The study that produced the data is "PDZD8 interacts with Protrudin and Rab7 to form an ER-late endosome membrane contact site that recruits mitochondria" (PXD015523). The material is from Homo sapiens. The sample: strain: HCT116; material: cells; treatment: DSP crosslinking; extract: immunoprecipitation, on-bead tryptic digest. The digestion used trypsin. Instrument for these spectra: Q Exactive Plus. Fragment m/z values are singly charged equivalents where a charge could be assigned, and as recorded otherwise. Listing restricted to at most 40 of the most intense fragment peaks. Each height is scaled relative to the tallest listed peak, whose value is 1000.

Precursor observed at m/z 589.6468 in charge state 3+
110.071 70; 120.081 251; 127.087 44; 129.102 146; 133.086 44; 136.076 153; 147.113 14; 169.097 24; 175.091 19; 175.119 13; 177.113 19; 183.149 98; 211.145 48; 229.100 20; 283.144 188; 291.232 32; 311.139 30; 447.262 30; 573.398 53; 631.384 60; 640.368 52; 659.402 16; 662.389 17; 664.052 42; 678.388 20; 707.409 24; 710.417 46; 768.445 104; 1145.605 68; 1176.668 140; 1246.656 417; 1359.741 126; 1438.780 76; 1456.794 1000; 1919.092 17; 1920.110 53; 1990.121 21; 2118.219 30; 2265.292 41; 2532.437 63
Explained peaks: imm F (120.081), imm Y (136.076), y1 (175.119), PL-28 internal (183.149), PL internal (211.145), a2 (283.144), b2 (311.139), y10 (1145.605), y11 (1246.656), y12 (1359.741), y13-18 (1438.780), y13 (1456.794)
Potential peptides:
* YFPLTASEVLSMRPR	0.90
PTMs: none | Molecular formula: C80H127N21O22S | Bonds covered: 5 of 14 | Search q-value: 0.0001 | From protein: Ankyrin repeat and SAM domain-containing protein 1A (ANKS1A, Q92625) | Location: 427-441 | Protein's organism: Homo sapiens